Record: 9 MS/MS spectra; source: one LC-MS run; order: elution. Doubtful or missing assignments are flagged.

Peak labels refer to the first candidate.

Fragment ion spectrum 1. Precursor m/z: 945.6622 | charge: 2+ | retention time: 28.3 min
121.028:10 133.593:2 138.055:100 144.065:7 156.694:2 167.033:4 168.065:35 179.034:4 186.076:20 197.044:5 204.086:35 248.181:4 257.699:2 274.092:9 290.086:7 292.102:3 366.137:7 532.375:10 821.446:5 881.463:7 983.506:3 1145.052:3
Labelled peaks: no assignments
Plausible peptides: unidentified
Precursor neutral mass: 1889.310 Da

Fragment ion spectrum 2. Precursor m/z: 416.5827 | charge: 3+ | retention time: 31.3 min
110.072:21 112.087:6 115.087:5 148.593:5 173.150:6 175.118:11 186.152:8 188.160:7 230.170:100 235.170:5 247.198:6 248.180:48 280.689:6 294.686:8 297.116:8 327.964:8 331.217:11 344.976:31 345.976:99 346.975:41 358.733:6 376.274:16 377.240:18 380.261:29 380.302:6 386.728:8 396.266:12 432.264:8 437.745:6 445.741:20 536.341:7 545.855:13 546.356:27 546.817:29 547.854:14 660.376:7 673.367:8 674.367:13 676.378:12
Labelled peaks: no assignments
Plausible peptides: unknown
Precursor neutral mass: 1246.726 Da

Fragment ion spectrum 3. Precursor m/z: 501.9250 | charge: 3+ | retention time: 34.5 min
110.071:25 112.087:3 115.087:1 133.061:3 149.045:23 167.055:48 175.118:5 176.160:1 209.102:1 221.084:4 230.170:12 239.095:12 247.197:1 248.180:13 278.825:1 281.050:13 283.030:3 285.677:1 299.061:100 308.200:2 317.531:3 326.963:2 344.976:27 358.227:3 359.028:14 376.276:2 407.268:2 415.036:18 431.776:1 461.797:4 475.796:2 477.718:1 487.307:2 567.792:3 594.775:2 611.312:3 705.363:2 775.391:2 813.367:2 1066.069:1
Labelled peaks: no assignments
Plausible peptides: not identified
Precursor neutral mass: 1502.753 Da

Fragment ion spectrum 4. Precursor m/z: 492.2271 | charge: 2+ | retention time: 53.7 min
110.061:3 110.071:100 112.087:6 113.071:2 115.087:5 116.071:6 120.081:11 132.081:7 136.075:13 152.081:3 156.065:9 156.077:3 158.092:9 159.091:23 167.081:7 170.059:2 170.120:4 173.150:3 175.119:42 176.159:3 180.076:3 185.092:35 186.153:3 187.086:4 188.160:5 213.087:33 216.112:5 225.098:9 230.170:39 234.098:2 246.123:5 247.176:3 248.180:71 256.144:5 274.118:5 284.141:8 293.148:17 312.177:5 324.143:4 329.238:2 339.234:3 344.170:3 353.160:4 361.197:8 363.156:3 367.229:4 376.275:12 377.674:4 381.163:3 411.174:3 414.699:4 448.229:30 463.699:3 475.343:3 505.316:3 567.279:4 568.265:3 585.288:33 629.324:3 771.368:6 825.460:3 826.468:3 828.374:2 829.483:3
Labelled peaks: no assignments
Plausible peptides: none found
Precursor neutral mass: 982.440 Da

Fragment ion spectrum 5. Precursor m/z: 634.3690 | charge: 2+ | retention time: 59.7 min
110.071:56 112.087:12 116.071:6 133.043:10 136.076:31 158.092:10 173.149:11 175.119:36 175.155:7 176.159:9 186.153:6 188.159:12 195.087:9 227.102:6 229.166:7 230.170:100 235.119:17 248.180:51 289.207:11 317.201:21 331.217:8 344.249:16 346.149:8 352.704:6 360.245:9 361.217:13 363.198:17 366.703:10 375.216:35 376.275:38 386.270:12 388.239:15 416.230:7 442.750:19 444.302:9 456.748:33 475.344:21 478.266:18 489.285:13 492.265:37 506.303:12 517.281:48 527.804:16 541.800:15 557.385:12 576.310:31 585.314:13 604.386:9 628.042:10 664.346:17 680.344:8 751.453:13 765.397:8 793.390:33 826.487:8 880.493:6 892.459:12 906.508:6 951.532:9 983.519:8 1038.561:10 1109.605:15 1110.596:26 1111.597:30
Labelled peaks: no assignments
Plausible peptides: no reliable match
Precursor neutral mass: 1266.723 Da

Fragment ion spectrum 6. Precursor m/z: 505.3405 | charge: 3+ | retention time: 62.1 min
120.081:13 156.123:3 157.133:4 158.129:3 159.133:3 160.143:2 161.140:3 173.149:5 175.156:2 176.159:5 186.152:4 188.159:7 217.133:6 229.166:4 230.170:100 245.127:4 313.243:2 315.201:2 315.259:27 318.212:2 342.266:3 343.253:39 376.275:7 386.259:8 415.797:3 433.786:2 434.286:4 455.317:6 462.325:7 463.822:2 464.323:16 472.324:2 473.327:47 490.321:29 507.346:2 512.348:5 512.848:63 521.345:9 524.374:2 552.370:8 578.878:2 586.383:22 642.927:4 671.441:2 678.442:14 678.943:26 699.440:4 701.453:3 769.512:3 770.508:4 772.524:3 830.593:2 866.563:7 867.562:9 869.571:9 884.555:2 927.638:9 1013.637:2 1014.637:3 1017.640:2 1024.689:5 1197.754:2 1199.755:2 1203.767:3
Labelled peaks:
376.275  y1
473.327  y2
586.383  y6++
343.253  b1
927.638  b4
464.323  b4++
521.345  b5++
552.370  b3-H2O
455.317  b4-H2O++
315.259  a1
230.170  tag ion
Plausible peptides:
1. [TMT6plex]-ILNK[TMT6plex]NPK[TMT6plex] (confidence 50%)
2. anything else (confidence 50%)
Precursor neutral mass: 1513.000 Da

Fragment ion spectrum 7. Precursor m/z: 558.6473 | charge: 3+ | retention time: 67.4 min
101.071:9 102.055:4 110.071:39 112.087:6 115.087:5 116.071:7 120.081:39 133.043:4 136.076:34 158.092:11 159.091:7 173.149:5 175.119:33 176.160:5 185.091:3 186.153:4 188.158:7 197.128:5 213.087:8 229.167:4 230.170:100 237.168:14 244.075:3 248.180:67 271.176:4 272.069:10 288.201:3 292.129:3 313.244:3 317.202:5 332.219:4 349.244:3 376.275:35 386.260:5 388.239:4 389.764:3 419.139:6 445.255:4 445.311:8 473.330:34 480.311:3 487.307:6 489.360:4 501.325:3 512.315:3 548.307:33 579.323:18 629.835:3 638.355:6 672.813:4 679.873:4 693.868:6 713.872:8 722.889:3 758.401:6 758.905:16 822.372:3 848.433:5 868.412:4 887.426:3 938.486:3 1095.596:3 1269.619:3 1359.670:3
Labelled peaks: no assignments
Plausible peptides: unknown
Precursor neutral mass: 1672.920 Da

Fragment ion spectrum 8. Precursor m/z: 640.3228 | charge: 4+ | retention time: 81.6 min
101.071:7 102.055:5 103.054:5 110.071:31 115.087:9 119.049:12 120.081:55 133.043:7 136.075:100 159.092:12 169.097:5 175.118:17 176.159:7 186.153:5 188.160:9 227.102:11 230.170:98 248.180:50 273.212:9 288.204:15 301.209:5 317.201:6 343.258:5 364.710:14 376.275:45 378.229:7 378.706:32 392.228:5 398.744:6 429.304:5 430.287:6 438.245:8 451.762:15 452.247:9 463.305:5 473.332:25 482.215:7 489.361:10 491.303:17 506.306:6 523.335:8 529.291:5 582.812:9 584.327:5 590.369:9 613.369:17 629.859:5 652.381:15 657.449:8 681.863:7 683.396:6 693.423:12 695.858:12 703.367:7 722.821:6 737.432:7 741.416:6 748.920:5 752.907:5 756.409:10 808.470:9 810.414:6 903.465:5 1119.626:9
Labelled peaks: no assignments
Plausible peptides: no peptide assigned
Precursor neutral mass: 2557.262 Da

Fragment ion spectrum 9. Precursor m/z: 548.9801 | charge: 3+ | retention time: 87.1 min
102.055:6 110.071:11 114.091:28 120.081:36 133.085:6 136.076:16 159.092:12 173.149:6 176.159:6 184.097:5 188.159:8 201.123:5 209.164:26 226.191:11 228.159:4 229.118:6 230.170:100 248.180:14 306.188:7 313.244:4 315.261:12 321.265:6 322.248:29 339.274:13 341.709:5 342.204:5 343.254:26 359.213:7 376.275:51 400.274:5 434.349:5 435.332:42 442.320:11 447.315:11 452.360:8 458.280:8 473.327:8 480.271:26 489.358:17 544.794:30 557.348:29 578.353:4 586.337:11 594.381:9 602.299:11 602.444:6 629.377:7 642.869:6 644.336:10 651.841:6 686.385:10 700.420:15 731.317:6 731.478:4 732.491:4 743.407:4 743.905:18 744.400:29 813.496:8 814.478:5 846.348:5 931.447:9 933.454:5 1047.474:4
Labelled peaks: no assignments
Plausible peptides: unidentified
Precursor neutral mass: 1643.918 Da

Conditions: Organism(s): Bos taurus. For digestion, trypsin was used. The peptides were measured on Q Exactive Plus.